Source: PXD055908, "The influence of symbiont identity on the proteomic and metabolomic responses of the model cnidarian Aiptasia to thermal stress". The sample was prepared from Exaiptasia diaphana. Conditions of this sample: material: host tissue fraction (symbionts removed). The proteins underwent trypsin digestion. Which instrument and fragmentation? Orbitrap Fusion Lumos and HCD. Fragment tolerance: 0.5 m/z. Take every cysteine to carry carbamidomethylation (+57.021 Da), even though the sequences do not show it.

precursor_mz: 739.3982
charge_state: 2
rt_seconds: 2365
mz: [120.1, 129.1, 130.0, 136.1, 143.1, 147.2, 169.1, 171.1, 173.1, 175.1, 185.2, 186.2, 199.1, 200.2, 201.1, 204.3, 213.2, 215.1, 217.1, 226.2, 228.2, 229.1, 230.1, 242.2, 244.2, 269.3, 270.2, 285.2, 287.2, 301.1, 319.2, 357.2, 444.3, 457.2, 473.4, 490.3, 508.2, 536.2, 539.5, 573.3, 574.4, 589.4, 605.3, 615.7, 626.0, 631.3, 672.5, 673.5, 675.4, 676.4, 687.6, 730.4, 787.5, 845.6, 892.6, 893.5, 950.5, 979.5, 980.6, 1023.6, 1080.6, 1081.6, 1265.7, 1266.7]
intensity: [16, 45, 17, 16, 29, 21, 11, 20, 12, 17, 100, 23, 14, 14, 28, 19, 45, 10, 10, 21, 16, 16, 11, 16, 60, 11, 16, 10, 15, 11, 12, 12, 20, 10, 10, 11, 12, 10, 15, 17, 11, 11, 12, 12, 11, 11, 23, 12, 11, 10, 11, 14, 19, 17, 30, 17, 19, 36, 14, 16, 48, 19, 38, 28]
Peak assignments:
ion	m/z
y1-H2O+	129.1
Imm-Y	136.1
y1+	147.2
a2+	185.2
b2+	213.2
y2-H2O+	226.2
a3+	242.2
y2+	244.2
b3+	270.2
y3+	357.2
y4+	444.3
y9++	490.3
y5+	573.3
y6+	672.5
y6+ isotope	673.5
prec-H2O++	730.4
y8+	892.6
y8+ isotope	893.5
y9+	979.5
y9+ isotope	980.6
y10+	1080.6
y10+ isotope	1081.6
y12+	1265.7
y12+ isotope	1266.7
Sequence: LVGQTSGYVESLPK (confidence 99%)
Modifications: none; Formula: C66H108N16O22; Calculated mass: 1476.7824 Da; Mass error: -0.4 ppm; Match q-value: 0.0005